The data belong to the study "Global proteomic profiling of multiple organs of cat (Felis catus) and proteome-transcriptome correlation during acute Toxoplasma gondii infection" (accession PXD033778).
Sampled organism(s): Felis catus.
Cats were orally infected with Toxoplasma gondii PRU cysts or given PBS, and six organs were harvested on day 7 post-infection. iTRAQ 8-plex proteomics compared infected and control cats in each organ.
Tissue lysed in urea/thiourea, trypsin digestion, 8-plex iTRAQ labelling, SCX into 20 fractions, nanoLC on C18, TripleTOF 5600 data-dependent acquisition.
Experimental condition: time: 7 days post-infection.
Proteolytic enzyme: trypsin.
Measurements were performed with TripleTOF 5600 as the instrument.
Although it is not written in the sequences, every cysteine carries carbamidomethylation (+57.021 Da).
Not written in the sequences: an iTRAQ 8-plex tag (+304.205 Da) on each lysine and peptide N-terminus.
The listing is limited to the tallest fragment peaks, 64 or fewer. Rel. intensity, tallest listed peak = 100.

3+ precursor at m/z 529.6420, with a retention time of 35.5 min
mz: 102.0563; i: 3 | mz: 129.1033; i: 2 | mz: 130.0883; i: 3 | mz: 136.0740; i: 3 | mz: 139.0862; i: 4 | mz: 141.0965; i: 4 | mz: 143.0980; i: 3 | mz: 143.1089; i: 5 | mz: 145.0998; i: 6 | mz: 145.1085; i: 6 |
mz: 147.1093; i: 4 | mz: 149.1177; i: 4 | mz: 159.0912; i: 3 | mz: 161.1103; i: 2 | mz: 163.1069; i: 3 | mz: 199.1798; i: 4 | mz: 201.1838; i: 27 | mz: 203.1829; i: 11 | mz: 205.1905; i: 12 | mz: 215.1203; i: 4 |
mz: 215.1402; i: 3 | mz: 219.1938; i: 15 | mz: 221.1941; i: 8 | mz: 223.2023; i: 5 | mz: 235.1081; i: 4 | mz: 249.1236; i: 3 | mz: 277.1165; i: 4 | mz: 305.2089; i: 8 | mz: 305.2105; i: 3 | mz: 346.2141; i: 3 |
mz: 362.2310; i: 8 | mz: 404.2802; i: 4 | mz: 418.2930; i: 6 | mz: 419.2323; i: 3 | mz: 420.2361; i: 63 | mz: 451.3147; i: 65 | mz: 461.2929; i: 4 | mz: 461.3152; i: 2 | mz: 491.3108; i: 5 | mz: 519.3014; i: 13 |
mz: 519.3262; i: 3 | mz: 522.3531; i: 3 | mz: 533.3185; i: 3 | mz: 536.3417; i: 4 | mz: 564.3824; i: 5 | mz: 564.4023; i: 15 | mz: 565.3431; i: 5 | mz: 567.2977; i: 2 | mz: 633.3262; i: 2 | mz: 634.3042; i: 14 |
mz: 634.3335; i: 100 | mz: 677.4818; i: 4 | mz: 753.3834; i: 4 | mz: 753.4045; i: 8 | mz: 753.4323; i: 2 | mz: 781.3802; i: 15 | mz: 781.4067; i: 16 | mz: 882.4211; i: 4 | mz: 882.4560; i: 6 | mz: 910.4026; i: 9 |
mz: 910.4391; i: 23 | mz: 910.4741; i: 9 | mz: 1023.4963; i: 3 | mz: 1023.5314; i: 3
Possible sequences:
1. DVDFELIK	firm
Modifications: only the fixed ones
Elemental formula: C59[13C]14H119N15[15N]2O21
Monoisotopic mass: 1585.9177 Da
Mass error: -8.5 ppm
Explained intensity: 54%
Bonds covered: 7 of 7
Order not fixed by the main ion series: none
Matched peaks:
m/z 451.3147: y1
m/z 564.4023: y2
m/z 677.4818: y3
m/z 420.2361: b1
m/z 519.3014: b2
m/z 634.3335: b3
m/z 781.4067: b4
m/z 910.4391: b5
m/z 1023.5314: b6
m/z 491.3108: a2
m/z 753.4045: a4
m/z 249.1236: int(FE-28)
m/z 277.1165: int(FE)
m/z 305.2105: tag ion